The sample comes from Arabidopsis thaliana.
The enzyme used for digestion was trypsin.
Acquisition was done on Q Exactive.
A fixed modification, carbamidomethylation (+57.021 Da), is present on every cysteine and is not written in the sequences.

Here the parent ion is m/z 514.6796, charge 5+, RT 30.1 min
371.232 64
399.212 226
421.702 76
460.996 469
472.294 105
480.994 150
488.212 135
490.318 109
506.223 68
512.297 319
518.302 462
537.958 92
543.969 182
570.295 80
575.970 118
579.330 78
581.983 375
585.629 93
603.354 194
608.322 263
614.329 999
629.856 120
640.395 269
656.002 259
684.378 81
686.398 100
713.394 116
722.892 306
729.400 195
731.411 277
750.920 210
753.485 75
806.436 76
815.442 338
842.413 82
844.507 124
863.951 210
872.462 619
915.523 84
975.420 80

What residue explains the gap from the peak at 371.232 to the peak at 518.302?
The difference is 147.070, which corresponds to phenylalanine (F), residue mass 147.068.

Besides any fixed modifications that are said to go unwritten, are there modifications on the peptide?
No modification to report.

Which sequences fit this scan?
1) KIEFPNPNEESRFDILKIHSR (99%)

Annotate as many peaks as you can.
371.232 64 b3
399.212 226 y3
421.702 76 none
460.996 469 none
472.294 105 none
480.994 150 none
488.212 135 none
490.318 109 none
506.223 68 none
512.297 319 y4
518.302 462 b4
537.958 92 none
543.969 182 y13+++
570.295 80 none
575.970 118 none
579.330 78 none
581.983 375 y14+++
585.629 93 none
603.354 194 none
608.322 263 none
614.329 999 y15+++
629.856 120 none
640.395 269 y5
656.002 259 none
684.378 81 none
686.398 100 y11++
713.394 116 none
722.892 306 none
729.400 195 b6
731.411 277 none
750.920 210 y12++
753.485 75 y6
806.436 76 y13-H2O++
815.442 338 y13++
842.413 82 none
844.507 124 none
863.951 210 y14-NH3++
872.462 619 y14++
915.523 84 none
975.420 80 none

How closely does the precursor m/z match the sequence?
The calculated m/z equals 514.6763; accordingly, the error equals +6.5 ppm.

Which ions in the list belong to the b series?
b3, b4 and b6.